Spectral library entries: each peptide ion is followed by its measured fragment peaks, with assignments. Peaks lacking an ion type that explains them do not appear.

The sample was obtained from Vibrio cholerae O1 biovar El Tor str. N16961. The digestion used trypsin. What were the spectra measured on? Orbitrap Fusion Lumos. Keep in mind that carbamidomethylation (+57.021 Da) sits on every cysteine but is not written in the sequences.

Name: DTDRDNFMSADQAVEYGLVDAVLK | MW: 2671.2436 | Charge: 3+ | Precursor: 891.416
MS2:
[101.071:15] = imm. Q
[102.055:13] = imm. E
[104.053:26] = imm. M
[120.081:93] = imm. F
[129.102:56] = y1-H2O
[130.086:25] = y1-NH3
[136.076:90] = imm. Y
[143.118:27] = internal-AV-CO
[147.113:40] = y1
[159.076:20] = internal-SA
[171.113:33] = internal-AV
[185.164:14] = internal-LV-CO
[187.071:22] = internal-AD
[200.103:18] = internal-QA
[201.123:35] = internal-VE-CO
[213.161:15] = internal-LV
[229.117:38] = internal-VE
[230.079:14] = internal-DN
[242.185:14] = y2-H2O
[244.093:53] = internal-DQ
[260.197:37] = y2
[270.182:14] = internal-GLV
[274.103:32] = internal-SAD
[286.140:35] = internal-VDA
[299.172:15] = internal-QAV
[300.155:20] = internal-AVE
[315.130:31] = internal-ADQ
[359.267:17] = y3
[399.223:13] = internal-LVDA
[402.162:18] = internal-SADQ
[430.301:28] = y4
[533.203:12] = b9-NH3^2+
[545.329:36] = y5
[644.398:45] = y6
[717.284:33] = b6
[725.295:22] = b13-H2O^2+
[734.293:49] = b13^2+
[734.799:55] = b13^2+ isotope
[757.482:24] = y7
[814.504:96] = y8
[864.350:73] = b7
[977.565:79] = y9
[995.392:100] = b8
[1082.420:35] = b9
[1106.617:84] = y10
[1153.462:36] = b10
[1205.688:51] = y11
[1268.478:52] = b11
[1396.538:19] = b12
[1467.588:29] = b13
//
Est. probability: 90%

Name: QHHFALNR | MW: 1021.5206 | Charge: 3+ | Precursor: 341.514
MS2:
[110.072:59] = imm. H
[120.081:100] = imm. F
[175.119:33] = y1
[248.114:28] = b2-H2O
[272.136:26] = y2-NH3
[289.162:42] = y2
[385.173:28] = b3-H2O
[386.157:49] = b3-NH3
[402.246:51] = y3
[473.283:47] = y4
[620.352:19] = y5
//
Est. probability: 99%

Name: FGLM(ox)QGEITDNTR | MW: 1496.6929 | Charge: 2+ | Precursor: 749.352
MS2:
[101.071:21] = imm. Q
[102.055:19] = imm. E
[120.081:60] = imm. F
[175.119:65] = y1
[205.097:43] = b2
[318.181:29] = b3
[390.211:42] = y3
[465.219:19] = b4
[590.769:17] = y10^2+
[606.286:49] = y5
[717.360:20] = parent-CH4SO^2+
[719.374:53] = y6
[830.398:14] = y7-H2O
[848.413:32] = y7
[905.431:100] = y8
[1016.455:28] = y9-NH3
[1033.497:47] = y9
[1116.527:23] = y10-CH4SO
[1180.527:19] = y10
//
Est. probability: 99%

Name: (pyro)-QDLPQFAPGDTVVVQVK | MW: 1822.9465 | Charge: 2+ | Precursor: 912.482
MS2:
[101.071:2] = imm. Q
[129.103:2] = y1-H2O
[130.087:2] = y1-NH3
[147.113:4] = y1
[198.124:6] = internal-PQ-CO
[226.119:100] = internal-PQ
[228.134:4] = internal-VQ
[228.171:2] = y2-H2O
[246.182:6] = y2
[270.109:9] = internal-PGD
[276.135:1] = internal-QF
[300.191:2] = internal-TVV
[327.203:5] = internal-VVQ
[339.203:3] = internal-LPQ
[340.151:1] = b3
[347.172:2] = internal-QFA
[356.229:5] = y3-H2O
[357.213:6] = y3-NH3
[371.156:5] = internal-PGDT
[373.187:25] = internal-PQF
[374.241:9] = y3
[399.262:1] = internal-TVVV
[409.208:2] = a4
[419.191:2] = b4-H2O
[437.204:7] = b4
[444.225:17] = internal-PQFA
[454.230:20] = internal-DLPQ
[470.225:12] = internal-PGDTV
[473.309:19] = y4
[521.303:2] = y10^2+
[537.268:1] = a5
[547.251:2] = b5-H2O
[565.262:24] = b5
[569.294:20] = internal-PGDTVV
[572.378:11] = y5
[671.447:2] = y6
[684.336:3] = a6
[694.317:2] = b6-H2O
[712.330:29] = b6
[734.394:1] = y14-NH3^2+
[742.911:2] = y14^2+
[772.494:7] = y7
[783.368:2] = b7
[887.518:2] = y8
[944.541:5] = y9
[1023.581:2] = y10-H2O
[1024.575:3] = y10-NH3
[1041.595:100] = y10
[1094.618:2] = y11-H2O
[1112.632:31] = y11
[1259.702:15] = y12
[1370.731:2] = y13-NH3
//
Est. probability: 99%